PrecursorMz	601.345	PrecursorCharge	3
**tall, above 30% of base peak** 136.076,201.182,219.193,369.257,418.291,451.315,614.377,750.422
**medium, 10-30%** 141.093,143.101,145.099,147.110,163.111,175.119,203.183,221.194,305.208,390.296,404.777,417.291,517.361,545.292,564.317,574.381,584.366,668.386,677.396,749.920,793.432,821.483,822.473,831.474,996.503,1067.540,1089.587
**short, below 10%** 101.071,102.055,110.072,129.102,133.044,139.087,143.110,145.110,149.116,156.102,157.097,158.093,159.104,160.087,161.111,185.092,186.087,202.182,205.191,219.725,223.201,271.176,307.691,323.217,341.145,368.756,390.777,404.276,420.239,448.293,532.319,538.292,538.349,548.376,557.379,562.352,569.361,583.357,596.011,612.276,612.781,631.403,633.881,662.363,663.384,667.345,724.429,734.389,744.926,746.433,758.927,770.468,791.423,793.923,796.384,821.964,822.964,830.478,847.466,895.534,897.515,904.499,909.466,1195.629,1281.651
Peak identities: 451.315 (y_1) | 614.377 (y_2) | 307.691 (y_2^2) | 770.468 (y_4) | 418.291 (b_1) | 517.361 (b_2) | 574.381 (b_3) | 631.403 (b_4) | 746.433 (b_5) | 847.466 (b_6) | 904.499 (b_7) | 1089.587 (b_9) | 390.296 (a_1) | 101.071 (immonium Q) | 136.076 (immonium Y) | 305.208 (cleaved tag)
Candidate sequences:
* [+304.2054]-IVGGN[+0.9840]TGQGVYK[+304.2054] - high
Mods: an iTRAQ 8-plex tag on the N-terminus, deamidation on N5 and an iTRAQ 8-plex tag on K12
Theoretical neutral mass: 1801.0195 Da
Explained intensity: 29%
Cleavages seen: 11 of 11
Protein: Xanthine dehydrogenase (C7M84_013571, A0A3R7NW33)
Residues: 256-267
Protein's organism: Penaeus vannamei
Neutral mass: 1801.013 Da
Stretches of unproven order: none

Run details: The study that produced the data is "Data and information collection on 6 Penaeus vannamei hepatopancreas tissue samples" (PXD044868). Organism of origin: Penaeus vannamei. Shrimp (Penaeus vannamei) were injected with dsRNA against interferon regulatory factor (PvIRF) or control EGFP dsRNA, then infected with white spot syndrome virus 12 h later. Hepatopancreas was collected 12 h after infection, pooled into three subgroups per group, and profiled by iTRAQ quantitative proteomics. Sample conditions: material: hepatopancreas; treatment: white spot syndrome virus infection; time: 12 h post infection. Proteolysis: trypsin. Measurements were performed with Q Exactive HF as the instrument.